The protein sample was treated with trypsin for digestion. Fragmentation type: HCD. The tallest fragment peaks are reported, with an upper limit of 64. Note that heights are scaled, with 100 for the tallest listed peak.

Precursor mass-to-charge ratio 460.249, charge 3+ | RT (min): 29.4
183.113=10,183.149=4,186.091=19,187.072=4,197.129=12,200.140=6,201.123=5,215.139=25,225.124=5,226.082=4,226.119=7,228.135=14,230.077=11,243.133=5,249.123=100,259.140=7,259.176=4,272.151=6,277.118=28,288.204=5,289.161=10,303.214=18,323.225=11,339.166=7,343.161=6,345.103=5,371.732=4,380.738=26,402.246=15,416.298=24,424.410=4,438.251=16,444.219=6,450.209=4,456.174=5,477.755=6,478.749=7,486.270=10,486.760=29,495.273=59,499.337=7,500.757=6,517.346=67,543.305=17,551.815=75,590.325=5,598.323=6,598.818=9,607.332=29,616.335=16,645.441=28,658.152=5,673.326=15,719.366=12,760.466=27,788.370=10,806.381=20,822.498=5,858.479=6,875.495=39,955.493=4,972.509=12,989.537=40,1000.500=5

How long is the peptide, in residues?
The peptide has 11 residues.

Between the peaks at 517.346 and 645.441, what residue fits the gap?
The spacing comes out at 128.095. That corresponds to lysine (K), residue mass 128.095.

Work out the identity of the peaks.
{"int TI-H2O": 197.13, "y3-NH3^2+": 200.14, "int TI": 215.14, "int EL-H2O": 225.12, "int LN": 228.14, "int ND": 230.08, "int EL": 243.13, "a2": 249.12, "y4^2+": 259.18, "b2": 277.12, "y2": 303.21, "y5^2+": 323.23, "int LND": 343.16, "int NDD": 345.10, "y6-H2O^2+": 371.73, "y6^2+": 380.74, "y3": 416.30, "y7^2+": 438.25, "y8-H2O^2+": 486.27, "y8-NH3^2+": 486.76, "y8^2+": 495.27, "y4-H2O": 499.34, "y4": 517.35, "y9-NH3^2+": 543.31, "y9^2+": 551.82, "y10-H2O^2+": 607.33, "y10^2+": 616.34, "y5": 645.44, "y6": 760.47, "y7": 875.50, "y8-NH3": 972.51, "y8": 989.54}

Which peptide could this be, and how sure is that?
FELNDDKTIKR
Estimated probability: 99%
Close rivals: none

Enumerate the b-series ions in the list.
b2.